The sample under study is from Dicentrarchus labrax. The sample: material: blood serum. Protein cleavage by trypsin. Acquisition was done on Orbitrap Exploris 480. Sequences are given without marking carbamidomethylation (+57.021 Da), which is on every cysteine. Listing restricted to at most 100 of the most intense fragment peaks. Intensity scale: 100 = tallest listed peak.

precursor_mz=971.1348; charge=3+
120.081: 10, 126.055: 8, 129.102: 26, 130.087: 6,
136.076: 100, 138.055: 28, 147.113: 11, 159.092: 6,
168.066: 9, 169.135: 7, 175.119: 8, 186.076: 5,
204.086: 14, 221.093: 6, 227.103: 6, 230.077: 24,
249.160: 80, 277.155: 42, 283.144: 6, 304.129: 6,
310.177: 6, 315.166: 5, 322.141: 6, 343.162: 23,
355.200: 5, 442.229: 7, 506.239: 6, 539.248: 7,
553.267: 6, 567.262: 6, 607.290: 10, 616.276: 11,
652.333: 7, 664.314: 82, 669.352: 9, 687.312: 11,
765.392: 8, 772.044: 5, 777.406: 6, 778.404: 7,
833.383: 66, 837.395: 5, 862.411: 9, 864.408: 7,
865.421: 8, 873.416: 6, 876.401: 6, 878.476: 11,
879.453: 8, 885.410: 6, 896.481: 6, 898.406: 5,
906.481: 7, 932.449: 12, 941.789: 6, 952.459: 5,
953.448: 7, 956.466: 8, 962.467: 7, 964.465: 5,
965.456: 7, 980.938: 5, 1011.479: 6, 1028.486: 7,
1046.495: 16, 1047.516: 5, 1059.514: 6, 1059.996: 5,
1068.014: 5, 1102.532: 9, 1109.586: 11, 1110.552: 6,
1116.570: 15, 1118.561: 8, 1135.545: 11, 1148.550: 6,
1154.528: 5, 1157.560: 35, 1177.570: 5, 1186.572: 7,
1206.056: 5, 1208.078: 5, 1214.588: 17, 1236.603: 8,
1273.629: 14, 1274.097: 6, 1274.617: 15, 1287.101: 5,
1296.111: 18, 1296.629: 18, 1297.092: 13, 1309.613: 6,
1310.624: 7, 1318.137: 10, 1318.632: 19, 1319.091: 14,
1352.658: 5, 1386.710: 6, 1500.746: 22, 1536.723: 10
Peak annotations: 147.113 -> y1 +K | 310.177 -> y2 +Y | 567.262 -> y4 +PC | 664.314 -> y5 +P | 777.406 -> y6 +I | 1154.528 -> y9 +PE[+37.9469]I | 1310.624 -> y11 +GV | 1536.723 -> y13 +PE | 837.395 -> y14^2 +H | 952.459 -> y16^2 +TE | 1059.514 -> y18^2 +IT | 1157.560 -> y20^2 +PV | 1208.078 -> y21^2 +T | 1236.603 -> y22^2 +G | 1318.137 -> y23^2 +Y | 277.155 -> b2 +YL | 1109.586 -> b10 | 879.453 -> b16^2 | 1011.479 -> b18^2 +PE[+37.9469] | 1068.014 -> b19^2 +I | 129.102 -> y1-18 | 130.087 -> y1-17 | 1148.550 -> y20-18^2 | 1309.613 -> y23-17^2 | 249.160 -> a2 | 965.456 -> parent-17^3 | 304.129 -> internal YGT-18 | 322.141 -> internal YGT | 355.200 -> internal GTPV | 136.076 -> immonium Y | 1318.632 -> y23^2 isotope
Top hit: YLYGTPVITTEHPEGVPEIIPPCYK with a calcium ion in place of two protons (+37.947 Da); the site is not settled (confidence 90%)
Protein: Alpha-2-macroglobulin (LOC127362165, A0A8P4G730)
Location: 272-296
Taxon: Dicentrarchus labrax